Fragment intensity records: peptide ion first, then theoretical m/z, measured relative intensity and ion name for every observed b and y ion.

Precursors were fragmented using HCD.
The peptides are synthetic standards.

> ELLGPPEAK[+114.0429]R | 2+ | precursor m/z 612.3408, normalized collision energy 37
• 175.119  1200 [y1]
• 243.134  3601 [b2]
• 356.218  200 [b3]
• 357.698  2600 [y5^2+]
• 406.225  5400 [y6^2+]
• 413.239  100 [b4]
• 417.257  400 [y2]
• 434.735  300 [y7^2+]
• 488.294  1801 [y3]
• 617.337  1200 [y4]
• 714.389  10000 [y5]
• 811.442  5898 [y6]
• 868.464  9800 [y7]
• 981.548  2700 [y8]

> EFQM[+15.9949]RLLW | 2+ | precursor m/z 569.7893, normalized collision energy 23
• 205.097  10000 [y1]
• 277.118  600 [b2]
• 318.181  2500 [y2]
• 405.177  300 [b3]
• 411.202  1400 [b6^2+]
• 431.265  100 [y3]
• 431.734  1100 [y6^2+]
• 467.744  1400 [b7^2+]
• 505.268  300 [y7^2+]
• 587.366  900 [y4]
• 708.313  300 [b5]
• 734.402  1200 [y5]
• 821.397  2100 [b6]
• 862.460  1801 [y6]
• 934.482  5000 [b7]

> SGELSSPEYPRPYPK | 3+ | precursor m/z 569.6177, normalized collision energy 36
• 145.061  4800 [b2]
• 147.113  1000 [y1]
• 244.166  2600 [y2]
• 274.103  5498 [b3]
• 387.187  200 [b4]
• 460.753  1400 [y7^2+]
• 504.282  500 [y4]
• 525.274  300 [y8^2+]
• 573.801  10000 [y9^2+]
• 617.317  2200 [y10^2+]
• 660.383  200 [y5]
• 660.833  1200 [y11^2+]
• 717.375  500 [y12^2+]
• 757.436  7202 [y6]
• 920.499  5000 [y7]
• 1049.542  3201 [y8]
• 1146.594  3601 [y9]
• 1233.626  600 [y10]
• 1320.658  600 [y11]

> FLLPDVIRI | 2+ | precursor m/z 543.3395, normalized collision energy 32
• 261.160  4900 [b2]
• 356.721  2700 [y6^2+]
• 374.244  200 [b3]
• 401.287  100 [y3]
• 413.263  600 [y7^2+]
• 500.355  1300 [y4]
• 615.382  900 [y5]
• 712.435  10000 [y6]
• 825.519  2600 [y7]
• 938.603  200 [y8]

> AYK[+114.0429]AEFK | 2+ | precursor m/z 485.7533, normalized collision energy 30
• 147.113  2700 [y1]
• 235.108  1500 [b2]
• 294.181  4399 [y2]
• 368.703  700 [y5^2+]
• 423.224  800 [y3]
• 450.235  3000 [y6^2+]
• 477.246  2000 [b3]
• 494.261  4299 [y4]
• 548.283  400 [b4]
• 677.325  700 [b5]
• 736.399  10000 [y5]
• 824.394  200 [b6]
• 899.462  1300 [y6]

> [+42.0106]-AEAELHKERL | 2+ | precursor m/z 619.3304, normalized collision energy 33
• 243.098  6899 [b2]
• 288.203  2300 [y2]
• 314.135  7300 [b3]
• 341.703  3799 [y5^2+]
• 398.245  2900 [y6^2+]
• 417.246  2400 [y3]
• 443.177  4299 [b4]
• 462.767  1200 [y7^2+]
• 498.285  4199 [y8^2+]
• 545.341  5898 [y4]
• 553.783  3301 [b9^2+]
• 556.261  500 [b5]
• 682.399  10000 [y5]
• 693.320  800 [b6]
• 795.484  5098 [y6]
• 821.415  600 [b7]
• 924.526  3999 [y7]
• 950.458  500 [b8]
• 995.563  3101 [y8]
• 1124.606  700 [y9]

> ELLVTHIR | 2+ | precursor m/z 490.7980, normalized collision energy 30
• 175.119  900 [y1]
• 243.134  3999 [b2]
• 263.658  1100 [y4^2+]
• 288.203  800 [y2]
• 313.193  1100 [y5^2+]
• 356.218  1100 [b3]
• 369.735  2400 [y6^2+]
• 425.262  2000 [y3]
• 426.277  700 [y7^2+]
• 526.310  10000 [y4]
• 625.378  7700 [y5]
• 738.462  7100 [y6]
• 851.546  200 [y7]

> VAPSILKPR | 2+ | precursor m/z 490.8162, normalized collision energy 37
• 171.113  1500 [b2]
• 175.119  600 [y1]
• 257.179  300 [y4^2+]
• 272.172  2300 [y2]
• 313.721  1100 [y5^2+]
• 357.237  2800 [y6^2+]
• 400.267  3401 [y3]
• 405.763  10000 [y7^2+]
• 441.282  1200 [y8^2+]
• 513.351  7500 [y4]
• 626.435  4500 [y5]
• 713.467  8799 [y6]
• 810.520  5801 [y7]
• 881.557  400 [y8]

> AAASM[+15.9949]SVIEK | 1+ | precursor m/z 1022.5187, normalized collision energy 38
• 143.081  7236 [b2]
• 147.113  6274 [y1]
• 214.119  7979 [b3]
• 276.155  8828 [y2]
• 301.151  9150 [b4]
• 389.239  10000 [y3]
• 448.186  2874 [b5]
• 488.308  4788 [y4]
• 535.218  3086 [b6]
• 575.340  4148 [y5]
• 634.286  958 [b7]

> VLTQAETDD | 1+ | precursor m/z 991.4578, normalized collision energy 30
• 213.160  10000 [b2]
• 314.207  3115 [b3]
• 350.119  4590 [y3]
• 442.266  2295 [b4]
• 479.162  1968 [y4]
• 513.303  6392 [b5]
• 642.346  1968 [b6]
• 743.393  1639 [b7]
• 779.305  1968 [y7]

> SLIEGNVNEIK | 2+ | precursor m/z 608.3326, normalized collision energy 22
• 147.113  700 [y1]
• 201.123  5801 [b2]
• 260.197  600 [y2]
• 314.207  2900 [b3]
• 389.239  200 [y3]
• 443.250  1400 [b4]
• 503.282  900 [y4]
• 508.275  8101 [y9^2+]
• 564.817  300 [y10^2+]
• 602.351  500 [y5]
• 713.383  300 [b7]
• 716.394  700 [y6]
• 773.415  6699 [y7]
• 902.458  10000 [y8]
• 956.468  200 [b9]
• 1015.542  5698 [y9]
• 1069.552  100 [b10]

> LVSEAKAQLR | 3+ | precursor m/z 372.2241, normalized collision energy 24
• 175.119  300 [y1]
• 213.160  800 [b2]
• 288.203  100 [y2]
• 308.200  400 [y5^2+]
• 343.719  1899 [y6^2+]
• 408.240  400 [y7^2+]
• 416.262  300 [y3]
• 451.756  10000 [y8^2+]
• 487.299  1899 [y4]
• 501.291  2500 [y9^2+]
• 615.394  900 [y5]
• 686.431  1500 [y6]
• 815.473  200 [y7]